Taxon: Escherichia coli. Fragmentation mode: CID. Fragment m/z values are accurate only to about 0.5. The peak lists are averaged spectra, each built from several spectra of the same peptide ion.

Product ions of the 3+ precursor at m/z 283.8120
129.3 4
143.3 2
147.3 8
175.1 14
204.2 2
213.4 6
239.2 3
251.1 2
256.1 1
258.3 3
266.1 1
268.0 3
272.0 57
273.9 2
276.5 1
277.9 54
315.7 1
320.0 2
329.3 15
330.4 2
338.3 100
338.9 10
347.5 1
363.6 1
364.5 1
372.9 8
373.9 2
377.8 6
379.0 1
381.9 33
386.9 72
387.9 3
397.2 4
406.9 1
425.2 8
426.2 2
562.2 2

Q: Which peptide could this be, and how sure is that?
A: SSIHSYR
Confidence in the match: fairly confident

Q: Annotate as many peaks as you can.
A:
175.1 y1 or b2
277.9 precursor-H2O 3+
329.3 b6-H2O 2+ or y5-H2O 2+
381.9 y6 2+

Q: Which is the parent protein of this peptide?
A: 2-dehydro-3-deoxyphosphooctonate aldolase (kdsA, P0A715), residues 64 to 70.

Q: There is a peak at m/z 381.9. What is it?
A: The ion observed at m/z 381.9 is y6 2+. It represents the last 6 residues (SIHSYR), charge 2+.

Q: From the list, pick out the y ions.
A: y6.